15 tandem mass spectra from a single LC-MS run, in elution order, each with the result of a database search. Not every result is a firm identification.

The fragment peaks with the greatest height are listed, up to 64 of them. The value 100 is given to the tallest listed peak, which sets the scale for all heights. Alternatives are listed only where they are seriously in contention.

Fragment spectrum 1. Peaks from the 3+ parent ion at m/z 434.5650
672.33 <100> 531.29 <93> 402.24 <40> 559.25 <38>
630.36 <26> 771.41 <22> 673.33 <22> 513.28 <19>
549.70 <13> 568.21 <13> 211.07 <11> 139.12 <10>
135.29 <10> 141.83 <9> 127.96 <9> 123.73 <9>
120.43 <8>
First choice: TDRGELVELNR
Conf.: 90%
Precursor error: -0.3 ppm | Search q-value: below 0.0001 | Taxon: Ferrimicrobium acidiphilum
Peaks accounted for:
y3+ 402.24
y4-H2O+ 513.28
y4+ 531.29
b5+ 559.25
y5+ 630.36
b6+ 672.33

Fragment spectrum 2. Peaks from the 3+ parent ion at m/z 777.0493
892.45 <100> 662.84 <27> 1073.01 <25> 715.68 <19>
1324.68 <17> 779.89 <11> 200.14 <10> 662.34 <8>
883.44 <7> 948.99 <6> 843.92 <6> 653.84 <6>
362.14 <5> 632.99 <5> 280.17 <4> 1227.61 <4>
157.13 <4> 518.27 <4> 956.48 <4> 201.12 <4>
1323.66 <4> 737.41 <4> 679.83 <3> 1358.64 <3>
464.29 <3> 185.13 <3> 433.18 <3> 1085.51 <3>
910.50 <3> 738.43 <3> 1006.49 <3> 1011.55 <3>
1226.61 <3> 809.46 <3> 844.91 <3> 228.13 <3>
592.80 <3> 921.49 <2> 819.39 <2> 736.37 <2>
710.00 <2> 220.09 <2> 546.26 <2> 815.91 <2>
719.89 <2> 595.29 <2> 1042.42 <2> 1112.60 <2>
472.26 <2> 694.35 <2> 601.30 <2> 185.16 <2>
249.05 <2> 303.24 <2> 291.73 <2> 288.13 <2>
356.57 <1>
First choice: IAPC[Trioxidation]LPGASLSSVEGDEHKGSVK
Conf.: 40%
Peaks accounted for:
a2+ 157.13
b2+ 185.13
internal SL 201.12
internal PC[Trioxidation] 249.05
internal PC[Trioxidation]L 362.14
b4+ 433.18
a5+ 518.27
b5+ 546.26
y11++ 592.80
y13++ 679.83
y21+++ 715.68
y14++ 736.37
y15++ 779.89
y17++ 843.92
y18-H2O++ 883.44
y18++ 892.45
y19++ 948.99
y9+ 956.48
y21++ 1073.01
y10+ 1085.51
b13-H2O+ 1226.61
b13-H2O+ iso1 1227.61
y13+ 1358.64

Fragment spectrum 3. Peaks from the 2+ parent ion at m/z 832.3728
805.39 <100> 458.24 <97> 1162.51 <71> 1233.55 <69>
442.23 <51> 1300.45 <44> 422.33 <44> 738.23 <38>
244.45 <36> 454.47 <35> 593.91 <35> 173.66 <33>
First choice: DMALADAGNPSYPADR
Conf.: 90%
Precursor error: +0.2 ppm | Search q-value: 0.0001 | Taxon: Ferrimicrobium acidiphilum
Peaks accounted for:
y4+ 458.24
y7+ 805.39
y11+ 1162.51
y12+ 1233.55

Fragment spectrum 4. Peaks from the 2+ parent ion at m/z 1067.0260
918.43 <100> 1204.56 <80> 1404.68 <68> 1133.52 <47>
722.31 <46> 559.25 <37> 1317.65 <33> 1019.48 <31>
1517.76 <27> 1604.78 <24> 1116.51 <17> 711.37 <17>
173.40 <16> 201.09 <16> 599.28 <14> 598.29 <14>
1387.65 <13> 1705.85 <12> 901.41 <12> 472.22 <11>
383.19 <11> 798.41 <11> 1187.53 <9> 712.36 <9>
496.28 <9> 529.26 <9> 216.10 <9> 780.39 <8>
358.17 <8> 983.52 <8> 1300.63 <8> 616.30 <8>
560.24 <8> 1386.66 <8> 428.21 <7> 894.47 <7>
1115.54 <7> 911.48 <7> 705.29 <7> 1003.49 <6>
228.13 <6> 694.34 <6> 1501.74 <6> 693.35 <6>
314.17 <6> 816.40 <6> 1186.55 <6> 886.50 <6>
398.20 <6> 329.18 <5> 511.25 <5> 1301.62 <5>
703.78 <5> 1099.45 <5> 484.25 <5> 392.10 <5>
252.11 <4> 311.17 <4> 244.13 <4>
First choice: AELNTSLSLANTPVYSNNN[Ammonia-loss]K
Conf.: 45%
Alternatives: AELNTSLSLANTPVYSNN[Ammonia-loss]NK (20%); AELNTSLSLANTPVYSN[Ammonia-loss]NNK (5%)
Positional isomers that this scan does not fully resolve.
Peaks accounted for (top candidate):
b2+ 201.09
internal NT 216.10
internal LN 228.13
y2+ 244.13
b3+ 314.17
internal LNT 329.18
y3+ 358.17
b4+ 428.21
y4+ 472.22
b5-H2O+ 511.25
b5+ 529.26
y5+ 559.25
b6+ 616.30
y6-NH3+ 705.29
b7-H2O+ 711.37
b7-NH3+ 712.36
y6+ 722.31
b8-H2O+ 798.41
b8+ 816.40
y8-NH3+ 901.41
y8+ 918.43
y9+ 1019.48
y10+ 1133.52
y11-H2O+ 1186.55
y11-NH3+ 1187.53
y11+ 1204.56
y12+ 1317.65
y13-H2O+ 1386.66
y13-NH3+ 1387.65
y13+ 1404.68
y14+ 1517.76
y15+ 1604.78
y16+ 1705.85

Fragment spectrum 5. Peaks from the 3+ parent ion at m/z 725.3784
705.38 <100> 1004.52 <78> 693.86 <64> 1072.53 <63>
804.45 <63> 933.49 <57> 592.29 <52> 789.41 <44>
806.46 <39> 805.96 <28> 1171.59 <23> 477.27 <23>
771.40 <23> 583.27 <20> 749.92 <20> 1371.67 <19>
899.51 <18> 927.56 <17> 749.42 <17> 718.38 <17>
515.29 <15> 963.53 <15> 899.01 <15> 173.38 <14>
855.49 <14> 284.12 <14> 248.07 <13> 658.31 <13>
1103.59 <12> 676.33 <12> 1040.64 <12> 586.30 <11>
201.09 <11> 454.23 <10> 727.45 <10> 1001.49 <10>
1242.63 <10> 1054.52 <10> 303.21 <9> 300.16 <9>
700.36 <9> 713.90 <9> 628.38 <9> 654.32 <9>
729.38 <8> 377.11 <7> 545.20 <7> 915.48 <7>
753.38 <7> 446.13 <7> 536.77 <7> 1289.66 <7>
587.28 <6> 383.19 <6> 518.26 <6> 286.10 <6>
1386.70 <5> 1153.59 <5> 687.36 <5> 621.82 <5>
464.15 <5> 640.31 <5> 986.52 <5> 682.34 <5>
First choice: SC[Carbamidomethyl]ESVLADDGVISLVIPDKR via the M+1 peak
Conf.: 99%
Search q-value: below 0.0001 | Taxon: Ferrimicrobium acidiphilum
Peaks accounted for:
b2+ 248.07
internal LAD 300.16
y2+ 303.21
b3+ 377.11
b4-H2O+ 446.13
b4+ 464.15
y4+ 515.29
b5-H2O+ 545.20
y5+ 628.38
y13-NH3++ 705.38
y13++ 713.90
y6+ 727.45
y14++ 749.42
y14++ iso1 749.92
y15++ 805.96
y15++ iso1 806.46
y16++ 855.49
y17++ 899.01
y17++ iso1 899.51
y8+ 927.56
y18++ 963.53
y9+ 1040.64
Another precursor seems to contribute: LSGPYSLAPNAVAEVIDTQTK [z=3] - y4+ 477.27, b5+ 518.26, y5+ 592.29, b7+ 718.38, b8+ 789.41, y7+ 804.45, y8+ 933.49, y9+ 1004.52, y10+ 1103.59

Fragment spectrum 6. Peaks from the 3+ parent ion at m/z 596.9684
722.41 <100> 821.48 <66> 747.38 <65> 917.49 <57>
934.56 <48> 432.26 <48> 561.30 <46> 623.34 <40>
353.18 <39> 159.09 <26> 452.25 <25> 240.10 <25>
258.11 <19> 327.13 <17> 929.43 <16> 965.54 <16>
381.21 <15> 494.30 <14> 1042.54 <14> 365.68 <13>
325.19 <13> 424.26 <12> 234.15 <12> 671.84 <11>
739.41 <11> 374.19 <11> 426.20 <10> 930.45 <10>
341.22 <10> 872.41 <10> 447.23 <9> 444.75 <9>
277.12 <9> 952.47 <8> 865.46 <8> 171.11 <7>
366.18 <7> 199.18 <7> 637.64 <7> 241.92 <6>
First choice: AVFEPNDVGLWEGVTR
Conf.: 90%
Precursor error: -0.5 ppm | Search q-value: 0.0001 | Taxon: Ferrimicrobium acidiphilum
Peaks accounted for:
imm W 159.09
b2+ 171.11
internal PND 327.13
y6-NH3++ 365.68
y6++ 374.19
internal PNDV 426.20
y4+ 432.26
b4+ 447.23
y5+ 561.30
y12++ 671.84
y6+ 747.38
b8+ 872.41
y8+ 917.49
b9+ 929.43
b10+ 1042.54

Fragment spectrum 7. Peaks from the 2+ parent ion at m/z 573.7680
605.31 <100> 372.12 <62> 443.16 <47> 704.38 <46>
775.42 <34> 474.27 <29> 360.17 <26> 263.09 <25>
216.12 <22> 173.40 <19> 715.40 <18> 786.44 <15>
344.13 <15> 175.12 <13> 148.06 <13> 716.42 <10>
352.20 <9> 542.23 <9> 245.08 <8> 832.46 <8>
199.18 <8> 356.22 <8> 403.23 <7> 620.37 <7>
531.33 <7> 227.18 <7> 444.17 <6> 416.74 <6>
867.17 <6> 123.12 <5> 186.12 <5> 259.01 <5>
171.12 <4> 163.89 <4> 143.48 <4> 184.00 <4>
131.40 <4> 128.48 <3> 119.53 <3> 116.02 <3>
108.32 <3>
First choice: C[Pyro-carbamidomethyl]EVAVMALDR
Conf.: 70%
Peaks accounted for:
a1+ 116.02
internal VA 171.12
y1+ 175.12
a3+ 344.13
b3+ 372.12
y3+ 403.23
b4+ 443.16
y4+ 474.27
b5+ 542.23
y5+ 605.31
y6+ 704.38
y7+ 775.42

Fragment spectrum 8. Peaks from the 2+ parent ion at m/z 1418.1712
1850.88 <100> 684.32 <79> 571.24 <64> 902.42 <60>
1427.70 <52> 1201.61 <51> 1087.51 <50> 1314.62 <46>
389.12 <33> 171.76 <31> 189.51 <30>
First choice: IDGTDTVPADPYYLNLANEYSYNVK
Conf.: 60%
Peaks accounted for:
b7-H2O+ 684.32
y7+ 902.42
y11+ 1314.62
y12+ 1427.70
y15+ 1850.88

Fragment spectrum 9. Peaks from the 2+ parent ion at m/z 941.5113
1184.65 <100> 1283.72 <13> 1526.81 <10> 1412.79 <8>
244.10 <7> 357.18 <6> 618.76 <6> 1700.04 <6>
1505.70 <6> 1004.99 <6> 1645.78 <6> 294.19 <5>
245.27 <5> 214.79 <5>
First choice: ELINEVPEEVTVIELR
Conf.: 90%
Precursor error: -0.8 ppm | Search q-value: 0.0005 | Taxon: Ferrimicrobium acidiphilum
Peaks accounted for:
internal NE 244.10
y10+ 1184.65
y11+ 1283.72
y12+ 1412.79
y13+ 1526.81

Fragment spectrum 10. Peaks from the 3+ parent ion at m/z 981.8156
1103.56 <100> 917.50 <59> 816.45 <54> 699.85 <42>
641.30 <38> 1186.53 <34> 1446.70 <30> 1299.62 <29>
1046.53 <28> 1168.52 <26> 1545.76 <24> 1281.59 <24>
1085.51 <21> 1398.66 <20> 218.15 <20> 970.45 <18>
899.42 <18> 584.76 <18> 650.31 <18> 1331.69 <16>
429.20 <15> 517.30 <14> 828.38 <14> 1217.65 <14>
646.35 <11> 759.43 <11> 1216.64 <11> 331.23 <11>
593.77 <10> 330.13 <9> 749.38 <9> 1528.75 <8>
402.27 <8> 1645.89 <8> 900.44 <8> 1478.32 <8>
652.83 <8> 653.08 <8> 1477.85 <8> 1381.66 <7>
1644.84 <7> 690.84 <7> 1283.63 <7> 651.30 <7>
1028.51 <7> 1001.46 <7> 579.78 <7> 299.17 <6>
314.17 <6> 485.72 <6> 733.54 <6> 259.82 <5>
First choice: VAAGVEDDAAADTIVVDDLGETGLEDAIAK
Conf.: 99%
Precursor error: +0.2 ppm | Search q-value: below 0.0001 | Taxon: Ferrimicrobium acidiphilum
Peaks accounted for:
y2+ 218.15
b4+ 299.17
internal VVD 314.17
internal VDD 330.13
y3+ 331.23
y4+ 402.27
internal VVDD 429.20
y5+ 517.30
y6+ 646.35
y7+ 759.43
y8+ 816.45
b9+ 828.38
b10+ 899.42
y9+ 917.50
b11+ 970.45
y10-H2O+ 1028.51
y10+ 1046.53
y11+ 1103.56
b13-H2O+ 1168.52
b13+ 1186.53
y12+ 1216.64
y12+ iso1 1217.65
b14-H2O+ 1281.59
b14+ 1299.62
y13+ 1331.69
b15+ 1398.66
y14+ 1446.70
y15-NH3+ 1528.75
y15+ 1545.76
y16+ 1644.84

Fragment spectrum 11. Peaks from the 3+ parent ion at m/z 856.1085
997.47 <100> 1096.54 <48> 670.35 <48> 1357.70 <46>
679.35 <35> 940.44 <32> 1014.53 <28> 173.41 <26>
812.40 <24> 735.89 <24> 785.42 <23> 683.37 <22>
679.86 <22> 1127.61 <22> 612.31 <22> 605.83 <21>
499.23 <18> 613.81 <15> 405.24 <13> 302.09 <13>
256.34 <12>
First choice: VRQDAITTEITEIVGGAEALAQGSH
Conf.: 90%
Precursor error: +0.1 ppm | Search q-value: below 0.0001 | Taxon: Ferrimicrobium acidiphilum
Peaks accounted for:
y5+ 499.23
b11-H2O++ 605.83
y6+ 612.31
b12-H2O++ 670.35
b12++ 679.35
b6+ 683.37
b13++ 735.89
b14++ 785.42
y8+ 812.40
y10+ 940.44
y11+ 997.47
b9+ 1014.53
y12+ 1096.54
b10+ 1127.61
b12+ 1357.70

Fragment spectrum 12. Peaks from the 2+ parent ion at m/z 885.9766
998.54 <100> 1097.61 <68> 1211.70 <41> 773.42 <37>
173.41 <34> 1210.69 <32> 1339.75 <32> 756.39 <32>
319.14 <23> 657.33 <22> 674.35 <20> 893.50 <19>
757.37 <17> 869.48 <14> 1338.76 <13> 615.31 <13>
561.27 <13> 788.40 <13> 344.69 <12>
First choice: GFNLQ[Deamidated]LVLPPYFYAK
Conf.: 80%
Peaks accounted for:
b3+ 319.14
b5+ 561.27
b6-NH3+ 657.33
b6+ 674.35
b7-NH3+ 756.39
b7+ 773.42
y6+ 788.40
b8-NH3+ 869.48
y8+ 998.54
y9+ 1097.61
y10+ 1210.69
y10+ iso1 1211.70
y11+ 1339.75

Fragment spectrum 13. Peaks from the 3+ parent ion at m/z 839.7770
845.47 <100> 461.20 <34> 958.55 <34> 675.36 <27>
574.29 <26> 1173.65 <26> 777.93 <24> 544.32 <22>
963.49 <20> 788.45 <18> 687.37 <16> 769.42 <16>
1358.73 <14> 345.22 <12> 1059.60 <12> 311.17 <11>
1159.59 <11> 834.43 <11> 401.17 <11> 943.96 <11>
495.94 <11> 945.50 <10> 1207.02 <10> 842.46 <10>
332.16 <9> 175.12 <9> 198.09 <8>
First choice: IW[Dioxidation]ELLFEPVNANTLGLMAQAVR
Conf.: 90%
Precursor error: -0.2 ppm | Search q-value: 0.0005 | Taxon: Ferrimicrobium acidiphilum
Peaks accounted for:
y1+ 175.12
internal PVN 311.17
b2+ 332.16
y3+ 345.22
b3+ 461.20
y5+ 544.32
b4+ 574.29
y6+ 675.36
b5+ 687.37
y15-NH3++ 769.42
y15++ 777.93
y7+ 788.45
b6+ 834.43
y16++ 842.46
y8+ 845.47
y9+ 958.55
b7+ 963.49
y10+ 1059.60
b9+ 1159.59
y11+ 1173.65
y13+ 1358.73

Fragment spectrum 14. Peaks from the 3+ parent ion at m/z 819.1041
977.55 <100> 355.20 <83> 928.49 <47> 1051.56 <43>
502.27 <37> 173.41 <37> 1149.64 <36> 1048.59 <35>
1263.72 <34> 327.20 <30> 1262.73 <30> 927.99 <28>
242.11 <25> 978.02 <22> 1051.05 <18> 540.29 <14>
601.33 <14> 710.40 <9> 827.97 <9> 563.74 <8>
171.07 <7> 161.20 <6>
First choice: [Formyl]-VNIFVSDFGSVLTAPAVAVGQAHK
Conf.: 40%
Peaks accounted for:
b2+ 242.11
a3+ 327.20
b3+ 355.20
b4+ 502.27
y5+ 540.29
b5+ 601.33
y7+ 710.40
y19++ 927.99
y19++ iso1 928.49
y10+ 977.55
y11+ 1048.59
y21++ 1051.05
y12+ 1149.64
y13+ 1262.73

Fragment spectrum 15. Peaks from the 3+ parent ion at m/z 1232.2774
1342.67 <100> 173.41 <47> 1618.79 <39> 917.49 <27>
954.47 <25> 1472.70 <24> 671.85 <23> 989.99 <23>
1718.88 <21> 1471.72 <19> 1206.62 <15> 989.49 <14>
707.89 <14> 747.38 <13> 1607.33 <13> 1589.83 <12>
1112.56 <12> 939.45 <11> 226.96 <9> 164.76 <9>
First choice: RLFN[Deamidated]MVETTILDGTQWAVFEPNDVGLWEGVTR
Conf.: 50%
Peaks accounted for:
y12++ 671.85
y6+ 747.38
y8+ 917.49
b17++ 989.49
b17++ iso1 989.99
b19++ 1112.56
b10+ 1206.62
y12+ 1342.67
y13+ 1471.72
y14+ 1618.79

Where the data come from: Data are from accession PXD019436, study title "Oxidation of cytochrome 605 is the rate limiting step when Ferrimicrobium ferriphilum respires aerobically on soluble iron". Sampled organism(s): Ferrimicrobium acidiphilum DSM 19497. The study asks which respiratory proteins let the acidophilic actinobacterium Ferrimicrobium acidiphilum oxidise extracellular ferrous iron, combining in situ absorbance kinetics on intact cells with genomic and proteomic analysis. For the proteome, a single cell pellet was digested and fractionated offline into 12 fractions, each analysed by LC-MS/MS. The sample: strain: DSM 19497; material: cells. Peptides were generated by digestion with trypsin. The mass spectrometer used was Orbitrap Fusion, with HCD as the fragmentation method.